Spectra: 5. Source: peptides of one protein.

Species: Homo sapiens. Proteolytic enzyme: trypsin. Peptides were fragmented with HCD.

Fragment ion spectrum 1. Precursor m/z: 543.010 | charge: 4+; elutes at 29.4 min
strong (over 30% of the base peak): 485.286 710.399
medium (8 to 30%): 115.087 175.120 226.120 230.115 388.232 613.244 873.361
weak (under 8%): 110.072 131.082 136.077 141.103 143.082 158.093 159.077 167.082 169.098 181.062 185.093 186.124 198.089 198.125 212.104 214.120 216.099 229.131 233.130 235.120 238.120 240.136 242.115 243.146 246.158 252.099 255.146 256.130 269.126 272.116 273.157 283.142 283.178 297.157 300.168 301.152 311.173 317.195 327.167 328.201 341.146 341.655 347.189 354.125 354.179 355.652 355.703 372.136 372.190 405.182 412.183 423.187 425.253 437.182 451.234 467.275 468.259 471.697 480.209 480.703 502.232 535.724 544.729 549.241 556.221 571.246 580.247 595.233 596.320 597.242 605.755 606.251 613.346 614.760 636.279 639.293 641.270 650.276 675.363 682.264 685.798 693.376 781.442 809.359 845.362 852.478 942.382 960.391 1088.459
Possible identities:
- M[Oxidation]SHPSGPYSQASAAAPQPAAAR (confidence 99%)
Fragment annotation:
175.120  y1
246.158  y2
317.195  y3
388.232  y4
485.286  y5
243.146  y5++
613.346  y6
710.399  y7
355.703  y7++
781.442  y8
852.478  y9
372.136  b3
556.221  b5
613.244  b6
355.652  b7++
873.361  b8
437.182  b8++
960.391  b9
480.703  b9++
1088.459  b10
544.729  b10++
580.247  b11++
158.093  y1-NH3
229.131  y2-NH3
300.168  y3-NH3
468.259  y5-NH3
596.320  y6-NH3
693.376  y7-NH3
347.189  y7-NH3++
354.125  b3-H2O
549.241  b6-CH4SO
595.233  b6-H2O
809.359  b8-CH4SO
942.382  b9-H2O
471.697  b9-H2O++
535.724  b10-H2O++
571.246  b11-H2O++
614.760  b12-H2O++
650.276  b13-H2O++
685.798  b14-H2O++
845.362  a8
115.087  internal AA-CO
131.082  internal AS-CO
141.103  internal AP-CO
143.082  internal AA
159.077  internal AS
167.082  internal PS-H2O
169.098  internal AP
185.093  internal PS
198.089  internal SQ-H2O
198.125  internal PQ-CO
212.104  internal ASA-H2O
214.120  internal AAA
216.099  internal SQ
226.120  internal PQ
230.115  internal ASA
235.120  internal HP
240.136  internal AAP
242.115  internal PSG
297.157  internal APQ
301.152  internal ASAA
311.173  internal AAAP
405.182  internal SGPY
502.232  internal PSGPY
110.072  Imm-H
136.077  Imm-Y

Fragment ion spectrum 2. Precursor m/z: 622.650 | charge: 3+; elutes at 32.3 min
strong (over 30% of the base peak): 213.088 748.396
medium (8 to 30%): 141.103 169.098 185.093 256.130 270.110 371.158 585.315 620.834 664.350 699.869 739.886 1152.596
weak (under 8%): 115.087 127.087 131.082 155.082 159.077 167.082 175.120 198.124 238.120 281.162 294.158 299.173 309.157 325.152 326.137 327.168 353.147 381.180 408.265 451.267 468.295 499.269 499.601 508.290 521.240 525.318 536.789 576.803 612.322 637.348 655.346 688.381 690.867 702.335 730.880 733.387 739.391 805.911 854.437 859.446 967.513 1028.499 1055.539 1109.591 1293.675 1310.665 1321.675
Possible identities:
- TGPDPASAPGRGNYGPPVR (confidence 99%)
Fragment annotation:
175.120  y1
468.295  y4
525.318  y5
688.381  y6
859.446  y8
536.789  y10++
585.315  y11++
620.834  y12++
664.350  y13++
699.869  y14++
748.396  y15++
805.911  y16++
854.437  y17++
159.077  b2
256.130  b3
371.158  b4
451.267  y4-NH3
508.290  y5-NH3
1055.539  y10-NH3
1152.596  y11-NH3
576.803  y11-NH3++
612.322  y12-NH3++
1310.665  y13-NH3
655.346  y13-H2O++
690.867  y14-H2O++
739.391  y15-H2O++
739.886  y15-NH3++
238.120  b3-H2O
353.147  b4-H2O
521.240  b6-H2O
131.082  a2
127.087  internal GP-CO
141.103  internal PA-CO
155.082  internal GP
169.098  internal PA
185.093  internal PD-CO
213.088  internal PD
270.110  internal GPD
327.168  internal PASA
381.180  internal PDPA

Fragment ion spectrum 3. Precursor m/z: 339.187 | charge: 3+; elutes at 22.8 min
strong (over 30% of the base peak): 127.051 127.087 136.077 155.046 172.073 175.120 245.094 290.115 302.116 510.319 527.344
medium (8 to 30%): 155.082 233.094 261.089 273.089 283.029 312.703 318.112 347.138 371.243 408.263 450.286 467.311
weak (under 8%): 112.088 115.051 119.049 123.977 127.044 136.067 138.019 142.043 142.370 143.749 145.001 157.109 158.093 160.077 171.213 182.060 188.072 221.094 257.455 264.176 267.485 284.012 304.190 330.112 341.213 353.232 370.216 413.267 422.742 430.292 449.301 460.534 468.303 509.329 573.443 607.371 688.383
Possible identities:
- GNYGPPVRR (confidence 99%)
Fragment annotation:
175.120  y1
430.292  y3
527.344  y4
264.176  y4++
312.703  y5++
341.213  y6++
422.742  y7++
172.073  b2
157.109  y1-H2O
158.093  y1-NH3
413.267  y3-NH3
510.319  y4-NH3
607.371  y5-NH3
304.190  y5-NH3++
155.046  b2-NH3
318.112  b3-NH3
127.087  internal GP-CO
155.082  internal GP
221.094  internal YG
353.232  internal PVR
450.286  internal PPVR
112.088  Imm-R-NH3
136.077  Imm-Y

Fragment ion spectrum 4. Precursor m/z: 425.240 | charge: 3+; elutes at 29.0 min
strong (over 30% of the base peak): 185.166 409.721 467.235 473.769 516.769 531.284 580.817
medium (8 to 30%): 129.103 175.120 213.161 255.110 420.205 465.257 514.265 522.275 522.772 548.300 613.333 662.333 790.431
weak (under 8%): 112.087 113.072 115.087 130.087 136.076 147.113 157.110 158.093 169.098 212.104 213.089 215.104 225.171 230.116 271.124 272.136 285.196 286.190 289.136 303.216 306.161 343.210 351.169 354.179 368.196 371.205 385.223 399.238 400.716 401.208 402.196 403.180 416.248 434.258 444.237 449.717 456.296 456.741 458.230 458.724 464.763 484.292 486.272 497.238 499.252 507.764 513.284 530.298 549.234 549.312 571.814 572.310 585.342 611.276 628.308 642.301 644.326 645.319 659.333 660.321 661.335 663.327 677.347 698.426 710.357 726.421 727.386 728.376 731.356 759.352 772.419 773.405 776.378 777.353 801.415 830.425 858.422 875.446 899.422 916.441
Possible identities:
- LVDRLENMRK (confidence 99%)
Fragment annotation:
147.113  y1
303.216  y2
434.258  y3
548.300  y4
677.347  y5
790.431  y6
473.769  y7++
531.284  y8++
580.817  y9++
213.161  b2
484.292  b4
726.421  b6
129.103  y1-H2O
130.087  y1-NH3
286.190  y2-NH3
416.248  y3-H2O
659.333  y5-H2O
660.321  y5-NH3
772.419  y6-H2O
773.405  y6-NH3
464.763  y7-H2O++
465.257  y7-NH3++
522.275  y8-H2O++
522.772  y8-NH3++
571.814  y9-H2O++
572.310  y9-NH3++
185.166  a2
456.296  a4
698.426  a6
215.104  internal VD
272.136  internal DR
371.205  internal VDR
385.223  internal DRL
399.238  internal RLE
402.196  internal NMR
513.284  internal RLEN
514.265  internal DRLE
112.087  Imm-R-NH3

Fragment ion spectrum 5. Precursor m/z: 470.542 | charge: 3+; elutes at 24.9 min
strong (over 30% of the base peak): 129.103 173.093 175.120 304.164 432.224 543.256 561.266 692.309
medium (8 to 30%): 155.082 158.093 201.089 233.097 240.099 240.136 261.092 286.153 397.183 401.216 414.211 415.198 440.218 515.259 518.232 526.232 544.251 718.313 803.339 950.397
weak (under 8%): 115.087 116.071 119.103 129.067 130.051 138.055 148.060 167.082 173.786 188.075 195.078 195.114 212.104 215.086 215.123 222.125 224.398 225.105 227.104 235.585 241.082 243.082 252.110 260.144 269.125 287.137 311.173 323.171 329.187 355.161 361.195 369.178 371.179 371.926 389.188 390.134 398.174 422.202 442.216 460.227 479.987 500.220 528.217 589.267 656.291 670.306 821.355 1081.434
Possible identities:
- AEKMEEMEQER (confidence 99%)
Fragment annotation:
175.120  y1
304.164  y2
432.224  y3
561.266  y4
692.309  y5
821.355  y6
950.397  y7
1081.434  y8
201.089  b2
329.187  b3
460.227  b4
589.267  b5
718.313  b6
158.093  y1-NH3
286.153  y2-H2O
287.137  y2-NH3
414.211  y3-H2O
415.198  y3-NH3
543.256  y4-H2O
803.339  y6-H2O
311.173  b3-H2O
442.216  b4-H2O
173.093  a2
233.097  internal ME-CO
243.082  internal ME-H2O
260.144  internal KM
261.092  internal ME
371.179  internal EKM-H2O
389.188  internal EKM
390.134  internal MEE
518.232  internal EKME

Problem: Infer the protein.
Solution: Rabphilin-3A (RPH3A, Q9Y2J0).

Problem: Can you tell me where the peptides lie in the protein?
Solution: AEKMEEMEQER (65-75), LVDRLENMRK (79-88), TGPDPASAPGRGNYGPPVR (216-234), GNYGPPVRR (227-235), MSHPSGPYSQASAAAPQPAAAR (349-370).

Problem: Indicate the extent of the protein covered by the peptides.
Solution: 9%, that is 63 of 694 residues.